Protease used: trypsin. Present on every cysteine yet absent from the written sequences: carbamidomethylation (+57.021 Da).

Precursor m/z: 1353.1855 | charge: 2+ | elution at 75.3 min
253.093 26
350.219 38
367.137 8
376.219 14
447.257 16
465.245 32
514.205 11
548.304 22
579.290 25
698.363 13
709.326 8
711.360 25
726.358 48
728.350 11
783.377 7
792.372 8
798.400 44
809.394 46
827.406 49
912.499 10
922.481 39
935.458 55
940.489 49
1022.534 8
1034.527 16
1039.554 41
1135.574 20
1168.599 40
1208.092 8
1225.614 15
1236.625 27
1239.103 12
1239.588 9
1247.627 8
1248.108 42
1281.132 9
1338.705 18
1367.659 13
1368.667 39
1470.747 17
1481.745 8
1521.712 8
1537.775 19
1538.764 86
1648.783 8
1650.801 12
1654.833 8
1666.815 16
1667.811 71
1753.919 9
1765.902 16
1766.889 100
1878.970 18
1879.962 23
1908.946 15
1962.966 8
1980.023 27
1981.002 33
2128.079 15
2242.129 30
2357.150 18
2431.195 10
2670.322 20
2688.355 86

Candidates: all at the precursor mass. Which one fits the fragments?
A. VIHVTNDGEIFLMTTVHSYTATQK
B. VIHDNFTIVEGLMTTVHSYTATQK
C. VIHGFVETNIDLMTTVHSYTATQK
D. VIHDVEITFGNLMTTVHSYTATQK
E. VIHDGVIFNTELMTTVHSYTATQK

B, peptide VIHDNFTIVEGLMTTVHSYTATQK.

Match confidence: almost certain
Annotated peaks:
internal HD	253.093
b3	350.219
internal HDN	367.137
y3	376.219
y4	447.257
b4	465.245
internal HDNF	514.205
y5	548.304
b5	579.290
a6	698.363
b6-NH3	709.326
b6	726.358
y7	798.400
b7-H2O	809.394
b7	827.406
a8	912.499
b8-H2O	922.481
y8	935.458
b8	940.489
b9-NH3	1022.534
y9	1034.527
b9	1039.554
y10	1135.574
b10	1168.599
b11	1225.614
y11	1236.625
b12	1338.705
y12	1367.659
y14	1537.775
y15	1666.815
y17	1878.970
y17 isotope	1879.962
y18	1980.023
b22	2431.195